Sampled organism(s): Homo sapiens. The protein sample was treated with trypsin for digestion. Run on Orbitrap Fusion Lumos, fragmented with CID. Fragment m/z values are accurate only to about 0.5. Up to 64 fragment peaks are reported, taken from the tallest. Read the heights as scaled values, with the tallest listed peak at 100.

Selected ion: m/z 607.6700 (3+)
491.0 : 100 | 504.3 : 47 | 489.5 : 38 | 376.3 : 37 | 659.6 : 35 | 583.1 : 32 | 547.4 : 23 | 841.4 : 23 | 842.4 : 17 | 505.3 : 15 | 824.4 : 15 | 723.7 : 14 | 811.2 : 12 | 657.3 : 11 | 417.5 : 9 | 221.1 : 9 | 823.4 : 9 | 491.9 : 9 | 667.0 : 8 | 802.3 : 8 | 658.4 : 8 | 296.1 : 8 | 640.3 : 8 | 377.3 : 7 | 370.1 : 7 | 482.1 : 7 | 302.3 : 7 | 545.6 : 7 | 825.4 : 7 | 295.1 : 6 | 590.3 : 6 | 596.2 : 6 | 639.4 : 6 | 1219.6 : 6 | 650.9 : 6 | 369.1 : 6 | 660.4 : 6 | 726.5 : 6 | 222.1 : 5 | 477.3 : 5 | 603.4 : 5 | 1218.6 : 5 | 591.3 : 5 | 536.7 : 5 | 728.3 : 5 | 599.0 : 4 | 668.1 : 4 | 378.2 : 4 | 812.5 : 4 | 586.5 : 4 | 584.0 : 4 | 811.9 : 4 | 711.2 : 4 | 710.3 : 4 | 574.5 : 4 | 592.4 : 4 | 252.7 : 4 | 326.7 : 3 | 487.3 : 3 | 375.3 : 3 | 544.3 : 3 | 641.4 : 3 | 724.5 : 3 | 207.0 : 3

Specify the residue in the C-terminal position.
K = lysine.

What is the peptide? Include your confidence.
SINDNIAIFTEVQK[TMT6plex]
P(correct): 99%
Alternatives: none in contention

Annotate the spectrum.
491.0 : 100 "y6 2+" | 504.3 : 47 "y2" | 489.5 : 38 "?" | 376.3 : 37 "y1" | 659.6 : 35 "b12 2+" | 583.1 : 32 "y8 2+" | 547.4 : 23 "y7 2+" | 841.4 : 23 "b8" | 842.4 : 17 "?" | 505.3 : 15 "y2 M+1" | 824.4 : 15 "b8-NH3" | 723.7 : 14 "b13 2+" | 811.2 : 12 "y12 2+" | 657.3 : 11 "b6" | 417.5 : 9 "y5 2+" | 221.1 : 9 "?" | 823.4 : 9 "b8-H2O" | 491.9 : 9 "?" | 667.0 : 8 "?" | 802.3 : 8 "y12-H2O 2+ or y12-NH3 2+" | 658.4 : 8 "?" | 296.1 : 8 "?" | 640.3 : 8 "b6-NH3" | 377.3 : 7 "y1 M+1" | 370.1 : 7 "?" | 482.1 : 7 "?" | 302.3 : 7 "?" | 545.6 : 7 "?" | 825.4 : 7 "b8-NH3 M+1" | 295.1 : 6 "?" | 590.3 : 6 "?" | 596.2 : 6 "?" | 639.4 : 6 "?" | 1219.6 : 6 "?" | 650.9 : 6 "?" | 369.1 : 6 "?" | 660.4 : 6 "?" | 726.5 : 6 "?" | 222.1 : 5 "?" | 477.3 : 5 "?" | 603.4 : 5 "y3" | 1218.6 : 5 "b11" | 591.3 : 5 "?" | 536.7 : 5 "?" | 728.3 : 5 "b7" | 599.0 : 4 "?" | 668.1 : 4 "?" | 378.2 : 4 "?" | 812.5 : 4 "?" | 586.5 : 4 "y3-NH3" | 584.0 : 4 "?" | 811.9 : 4 "?" | 711.2 : 4 "?" | 710.3 : 4 "b7-H2O" | 574.5 : 4 "?" | 592.4 : 4 "?" | 252.7 : 4 "?" | 326.7 : 3 "?" | 487.3 : 3 "y2-NH3" | 375.3 : 3 "?" | 544.3 : 3 "b5" | 641.4 : 3 "b6-NH3 M+1" | 724.5 : 3 "?" | 207.0 : 3 "?"

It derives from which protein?
Cytoskeleton-associated protein 4 (CKAP4, Q07065), residues 247 to 260.